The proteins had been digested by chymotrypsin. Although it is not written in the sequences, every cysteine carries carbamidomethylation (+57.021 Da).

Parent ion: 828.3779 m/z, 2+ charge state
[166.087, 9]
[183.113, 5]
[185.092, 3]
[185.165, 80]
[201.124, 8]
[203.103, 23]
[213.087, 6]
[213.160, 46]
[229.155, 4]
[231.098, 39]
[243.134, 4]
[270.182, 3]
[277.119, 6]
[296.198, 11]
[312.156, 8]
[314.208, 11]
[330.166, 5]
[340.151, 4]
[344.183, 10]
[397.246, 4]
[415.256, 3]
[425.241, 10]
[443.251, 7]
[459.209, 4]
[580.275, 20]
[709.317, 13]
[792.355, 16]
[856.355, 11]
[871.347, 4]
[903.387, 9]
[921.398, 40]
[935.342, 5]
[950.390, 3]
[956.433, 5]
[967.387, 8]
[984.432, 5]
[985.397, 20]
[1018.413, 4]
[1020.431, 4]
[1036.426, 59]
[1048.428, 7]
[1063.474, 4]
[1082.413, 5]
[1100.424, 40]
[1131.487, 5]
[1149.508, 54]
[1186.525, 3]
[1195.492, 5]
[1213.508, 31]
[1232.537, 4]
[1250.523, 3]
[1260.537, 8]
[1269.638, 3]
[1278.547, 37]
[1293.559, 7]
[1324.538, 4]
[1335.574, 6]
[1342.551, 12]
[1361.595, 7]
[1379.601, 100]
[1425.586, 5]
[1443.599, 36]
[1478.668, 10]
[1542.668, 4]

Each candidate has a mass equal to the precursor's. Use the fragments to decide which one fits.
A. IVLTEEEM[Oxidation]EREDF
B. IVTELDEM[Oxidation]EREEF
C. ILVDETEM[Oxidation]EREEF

The answer is B.

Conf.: almost certain
Peak identities: y1 at 166.087, int. VT-H2O at 183.113, a2 at 185.165, int. VT at 201.124, int. TE-CO at 203.103, int. TE-H2O at 213.087, b2 at 213.160, int. TE at 231.098, int. EL at 243.134, y2-H2O at 277.119, b3-H2O at 296.198, int. VTE-H2O at 312.156, b3 at 314.208, int. VTE at 330.166, int. TEL at 344.183, a4 at 415.256, b4-H2O at 425.241, b4 at 443.251, int. TELD at 459.209, y4 at 580.275, y5 at 709.317, y6-CH4SO at 792.355, y6 at 856.355, y7-CH4SO at 921.398, y7-H2O at 967.387, y7 at 985.397, y8-CH4SO at 1036.426, y8-H2O at 1082.413, y8 at 1100.424, y9-CH4SO at 1149.508, y9-H2O at 1195.492, y9 at 1213.508, y10-CH4SO at 1278.547, y10-H2O at 1324.538, y10 at 1342.551, y11-CH4SO at 1379.601, y11-H2O at 1425.586, y11 at 1443.599, y12-CH4SO at 1478.668, y12 at 1542.668